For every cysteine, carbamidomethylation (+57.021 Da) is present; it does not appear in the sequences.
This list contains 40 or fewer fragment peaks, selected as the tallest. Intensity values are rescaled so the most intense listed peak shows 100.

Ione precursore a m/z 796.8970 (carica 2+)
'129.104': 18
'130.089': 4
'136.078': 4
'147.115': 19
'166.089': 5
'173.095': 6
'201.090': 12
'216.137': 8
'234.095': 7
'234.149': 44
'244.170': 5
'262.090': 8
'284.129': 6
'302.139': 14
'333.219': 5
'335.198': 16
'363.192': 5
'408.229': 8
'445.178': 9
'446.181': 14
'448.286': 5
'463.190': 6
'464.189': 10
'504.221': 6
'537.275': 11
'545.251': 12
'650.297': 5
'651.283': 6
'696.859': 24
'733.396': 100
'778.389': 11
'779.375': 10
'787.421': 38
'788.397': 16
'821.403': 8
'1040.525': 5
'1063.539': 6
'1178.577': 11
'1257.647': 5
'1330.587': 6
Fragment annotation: 129.104 (y1-18) | 130.089 (y1-17) | 147.115 (y1) | 173.095 (a2) | 201.090 (b2) | 216.137 (y2-18) | 234.149 (y2) | 284.129 (b3-18) | 302.139 (b3) | 363.192 (y3) | 696.859 (y12^2+) | 821.403 (y7) | 1063.539 (y9) | 1178.577 (y10)
Candidate sequences:
1) AETLDNKEESLESK | 99%
Mods: none
Formula: C65H109N17O29
Calculated monoisotopic mass: 1591.7577 Da
Mass error: +13.6 ppm
Intensity explained: 36%
Backbone bonds with an ion: 8 of 13
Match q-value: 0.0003
Protein's organism: Brochothrix thermosphacta
Order not shown by the fragments: A1-E2, N6-K7, E8-L11

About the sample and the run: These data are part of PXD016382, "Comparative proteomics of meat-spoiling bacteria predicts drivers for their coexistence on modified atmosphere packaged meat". Recorded for this sample: material: bacterial cells; medium: meat simulation medium; time: exponential growth phase. Cleavage enzyme: trypsin. Fragment spectra were generated by HCD and measured on Q Exactive HF-X.